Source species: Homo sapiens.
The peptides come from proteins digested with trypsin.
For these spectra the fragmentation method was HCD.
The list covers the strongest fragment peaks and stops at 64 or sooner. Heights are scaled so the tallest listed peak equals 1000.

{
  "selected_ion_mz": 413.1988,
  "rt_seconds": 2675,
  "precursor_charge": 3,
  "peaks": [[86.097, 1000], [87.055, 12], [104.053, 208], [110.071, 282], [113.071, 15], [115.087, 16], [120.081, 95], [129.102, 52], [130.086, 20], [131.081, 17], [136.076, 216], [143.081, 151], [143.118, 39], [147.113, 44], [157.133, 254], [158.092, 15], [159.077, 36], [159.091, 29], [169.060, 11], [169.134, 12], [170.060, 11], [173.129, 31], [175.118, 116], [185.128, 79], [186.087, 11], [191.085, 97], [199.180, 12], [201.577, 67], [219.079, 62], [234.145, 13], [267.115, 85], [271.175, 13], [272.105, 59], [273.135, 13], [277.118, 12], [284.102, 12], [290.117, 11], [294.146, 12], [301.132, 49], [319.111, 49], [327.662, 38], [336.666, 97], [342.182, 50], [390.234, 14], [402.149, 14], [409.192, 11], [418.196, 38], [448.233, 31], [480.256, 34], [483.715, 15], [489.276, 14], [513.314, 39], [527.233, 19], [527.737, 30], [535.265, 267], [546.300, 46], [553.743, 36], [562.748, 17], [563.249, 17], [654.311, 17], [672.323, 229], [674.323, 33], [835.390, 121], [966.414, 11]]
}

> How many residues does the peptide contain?
10 residues.

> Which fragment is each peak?
175.118 = y1+ +R; 448.233 = y3+ +C[+57.0215]L; 535.265 = y4+ +S; 672.323 = y5+ +H; 336.666 = y5++; 835.390 = y6+ +Y; 418.196 = y6++; 483.715 = y7++ +M; 527.233 = y8++ +S; 562.748 = y9++ +A; 185.128 = b2+ +LA; 158.092 = y1-NH3+; 271.175 = y2-NH3+; 654.311 = y5-H2O+; 327.662 = y5-H2O++; 409.192 = y6-H2O++; 553.743 = y9-H2O++; 157.133 = a2+; 131.081 = int(AS-CO); 159.077 = int(AS); 191.085 = int(SM-CO); 219.079 = int(SM); 272.105 = int(ASM-H2O); 290.117 = int(ASM); 86.097 = imm(L/I); 104.053 = imm(M); 110.071 = imm(H); 136.076 = imm(Y); 563.249 = y9++ M+1

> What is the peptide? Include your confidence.
LASMYHSC[+57.0215]LR
Confidence: secure

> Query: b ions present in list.
b2.

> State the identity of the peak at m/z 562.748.
m/z 562.748 is assigned as y9++, that is, the last 9 residues (ASMYHSCLR), charge 2+.

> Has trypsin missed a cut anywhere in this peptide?
No, none.